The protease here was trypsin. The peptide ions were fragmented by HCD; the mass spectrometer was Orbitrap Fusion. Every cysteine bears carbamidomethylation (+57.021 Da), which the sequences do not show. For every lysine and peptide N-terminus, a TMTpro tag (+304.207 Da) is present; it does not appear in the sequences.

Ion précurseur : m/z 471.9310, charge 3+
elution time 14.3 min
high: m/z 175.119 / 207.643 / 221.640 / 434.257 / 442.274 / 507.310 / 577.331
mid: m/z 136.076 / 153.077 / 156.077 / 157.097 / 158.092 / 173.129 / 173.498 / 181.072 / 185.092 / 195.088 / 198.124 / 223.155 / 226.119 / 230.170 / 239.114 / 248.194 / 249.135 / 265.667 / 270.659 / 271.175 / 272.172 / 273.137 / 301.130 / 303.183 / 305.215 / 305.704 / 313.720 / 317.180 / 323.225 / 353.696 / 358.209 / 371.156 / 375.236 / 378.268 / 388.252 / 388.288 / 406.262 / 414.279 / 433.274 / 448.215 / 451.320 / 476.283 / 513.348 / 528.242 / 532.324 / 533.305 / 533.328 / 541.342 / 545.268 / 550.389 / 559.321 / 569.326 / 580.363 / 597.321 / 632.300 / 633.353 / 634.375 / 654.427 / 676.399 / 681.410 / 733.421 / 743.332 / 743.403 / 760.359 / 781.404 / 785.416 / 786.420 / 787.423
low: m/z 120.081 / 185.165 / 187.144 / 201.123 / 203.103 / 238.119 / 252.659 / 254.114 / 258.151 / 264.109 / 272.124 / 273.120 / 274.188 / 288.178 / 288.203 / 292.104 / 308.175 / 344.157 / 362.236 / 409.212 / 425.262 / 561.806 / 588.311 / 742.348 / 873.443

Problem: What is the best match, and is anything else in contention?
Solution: HVIQSPSADR 99%

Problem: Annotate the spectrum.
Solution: 158.092 = y1-NH3, 175.119 = y1, 221.640 = b1++, 254.114 = int. SPS-H2O, 271.175 = b2++, 272.124 = int. SPS, 273.120 = y2-NH3, 273.137 = y5++, 305.215 = whole tag, 344.157 = y3-NH3, 371.156 = int. PSAD, 414.279 = a1, 442.274 = b1, 448.215 = y4, 513.348 = a2, 528.242 = y5-NH3, 541.342 = b2, 545.268 = y5, 632.300 = y6, 654.427 = b3, 742.348 = y7-H2O, 743.332 = y7-NH3, 760.359 = y7, 873.443 = y8